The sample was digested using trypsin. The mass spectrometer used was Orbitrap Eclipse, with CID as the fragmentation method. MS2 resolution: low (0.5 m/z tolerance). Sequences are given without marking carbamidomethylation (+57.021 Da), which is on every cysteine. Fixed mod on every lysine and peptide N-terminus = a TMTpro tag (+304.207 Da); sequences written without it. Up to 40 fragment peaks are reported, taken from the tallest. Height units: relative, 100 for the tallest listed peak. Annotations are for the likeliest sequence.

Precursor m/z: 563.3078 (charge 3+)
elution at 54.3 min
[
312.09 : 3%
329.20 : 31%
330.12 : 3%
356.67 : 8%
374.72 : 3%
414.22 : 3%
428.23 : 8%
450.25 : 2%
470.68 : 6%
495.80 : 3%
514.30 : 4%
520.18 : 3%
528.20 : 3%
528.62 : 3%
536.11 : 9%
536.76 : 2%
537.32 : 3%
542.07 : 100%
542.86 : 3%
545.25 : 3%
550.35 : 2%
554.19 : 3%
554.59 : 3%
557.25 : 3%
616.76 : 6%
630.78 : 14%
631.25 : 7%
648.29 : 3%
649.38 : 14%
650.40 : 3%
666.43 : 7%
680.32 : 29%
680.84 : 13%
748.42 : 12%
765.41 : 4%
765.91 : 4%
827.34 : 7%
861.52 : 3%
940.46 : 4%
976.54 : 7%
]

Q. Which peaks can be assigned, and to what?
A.
329.20: y3
428.23: y4
356.67: y6 2+
827.34: y7
414.22: y7 2+
940.46: y8
470.68: y8 2+
520.18: y9 2+
550.35: b3
649.38: b4
748.42: b5
861.52: b6
976.54: b7
630.78: b9 2+
680.32: b10 2+
650.40: b4 isotope

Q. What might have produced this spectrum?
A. TGSVVLDM(ox)HVPGR (very high, 98%)

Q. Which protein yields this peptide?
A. cAMP-binding proteins-catabolite gene activator and regulatory subunit of cAMP-dependent protein kinase (KY5_7547, A0A291QM98), residues 49 to 61.

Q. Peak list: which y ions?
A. y3, y4, y6, y7, y8 and y9.

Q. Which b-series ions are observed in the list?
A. b3, b4, b5, b6, b7, b9 and b10.

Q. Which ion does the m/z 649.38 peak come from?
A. Assignment for m/z 649.38: b4, i.e. the first 4 residues (TGSV), charge 1+.